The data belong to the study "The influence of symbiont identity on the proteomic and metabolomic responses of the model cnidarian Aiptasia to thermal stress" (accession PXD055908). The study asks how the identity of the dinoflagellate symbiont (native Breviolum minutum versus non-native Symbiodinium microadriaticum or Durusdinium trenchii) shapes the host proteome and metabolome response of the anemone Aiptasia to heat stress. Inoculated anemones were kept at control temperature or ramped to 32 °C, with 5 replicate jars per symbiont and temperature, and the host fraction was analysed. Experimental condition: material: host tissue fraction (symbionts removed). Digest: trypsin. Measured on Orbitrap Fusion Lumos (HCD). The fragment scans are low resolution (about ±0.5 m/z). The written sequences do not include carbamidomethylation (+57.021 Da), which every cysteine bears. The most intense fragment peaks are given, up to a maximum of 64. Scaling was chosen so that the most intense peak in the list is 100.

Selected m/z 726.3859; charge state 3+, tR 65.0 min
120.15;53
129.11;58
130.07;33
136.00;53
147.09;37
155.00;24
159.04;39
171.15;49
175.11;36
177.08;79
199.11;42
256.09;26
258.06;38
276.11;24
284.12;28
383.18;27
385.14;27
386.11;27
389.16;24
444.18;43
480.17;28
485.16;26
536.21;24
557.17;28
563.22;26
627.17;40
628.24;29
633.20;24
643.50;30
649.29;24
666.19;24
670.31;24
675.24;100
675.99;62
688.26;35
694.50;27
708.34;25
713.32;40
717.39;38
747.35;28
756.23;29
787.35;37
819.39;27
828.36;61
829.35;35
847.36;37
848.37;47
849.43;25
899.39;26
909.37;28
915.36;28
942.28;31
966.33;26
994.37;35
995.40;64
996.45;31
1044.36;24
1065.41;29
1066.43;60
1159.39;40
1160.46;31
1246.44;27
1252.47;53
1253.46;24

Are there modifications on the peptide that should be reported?
No, none to report.

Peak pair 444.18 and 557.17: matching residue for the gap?
Gap: 112.99 | Match: leucine or isoleucine (L/I) | Residue mass: 113.08

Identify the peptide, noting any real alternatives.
{"TVHFVEPVGPNTATGILPGDR": "99%"}

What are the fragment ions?
120.15 → immonium F
175.11 → y1
444.18 → y4
485.16 → b4
557.17 → y5
670.31 → y6
675.24 → b13(2+)
713.32 → b6
828.36 → y8
829.35 → y8 isotope
847.36 → y17(2+)
899.39 → y9
909.37 → b8
966.33 → b9

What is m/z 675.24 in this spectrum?
The ion b13(2+) accounts for m/z 675.24: the first 13 residues (TVHFVEPVGPNTA), charge 2+.

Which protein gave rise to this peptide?
Unconventional myosin-XVIIIa-like (A0A913Y5Z6), residues 364 to 384 (other genes whose proteins hold it: 3).

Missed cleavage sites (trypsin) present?
None were missed.

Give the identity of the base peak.
Peak at m/z 675.24, assigned b13(2+): the first 13 residues (TVHFVEPVGPNTA), charge 2+.